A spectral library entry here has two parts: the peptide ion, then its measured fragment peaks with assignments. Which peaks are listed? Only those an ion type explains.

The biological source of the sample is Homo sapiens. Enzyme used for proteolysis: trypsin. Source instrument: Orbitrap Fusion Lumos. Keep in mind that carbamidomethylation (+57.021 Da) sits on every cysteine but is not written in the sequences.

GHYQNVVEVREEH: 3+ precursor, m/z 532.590
101.071 (5) = Q immonium
102.055 (5) = E immonium
110.072 (40) = H immonium
136.076 (27) = Y immonium
156.077 (33) = y1
167.093 (30) = a2
195.088 (100) = b2
267.111 (8) = y2-18
285.121 (7) = y2
292.130 (19) = int YQ
335.171 (18) = y5^2
358.149 (16) = b3
449.229 (10) = y7^2
486.216 (7) = b4
505.249 (6) = b9-17^2
513.584 (15) = y12^3
526.924 (9) = parent-17^3
555.779 (5) = y9^2
570.270 (8) = y4
600.251 (25) = b5
610.805 (6) = y10-18^2
611.304 (20) = y10-17^2
619.821 (5) = y10^2
669.333 (18) = y5
699.322 (16) = b6
701.341 (23) = y11^2
720.856 (9) = b12^2
780.385 (6) = b7-18
798.378 (56) = b7
897.445 (44) = y7
996.520 (8) = y8
1110.564 (17) = y9
Est. probability: 99%

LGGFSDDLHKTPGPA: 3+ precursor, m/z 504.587
110.072 (17) = H immonium
120.081 (40) = F immonium
143.118 (17) = a2
171.113 (33) = b2
187.108 (61) = y2
244.128 (14) = y3
341.183 (63) = y4
354.195 (12) = y7^2
442.227 (19) = y5
569.280 (30) = y11^2
570.331 (24) = y6
586.298 (12) = b11^2
642.816 (13) = y12^2
643.321 (14) = y12^2 M+1
671.328 (34) = y13^2
690.827 (11) = y14-18^2
691.327 (16) = y14-17^2
699.837 (92) = y14^2
700.337 (100) = y14^2 M+1
707.385 (29) = y7
Est. probability: 99%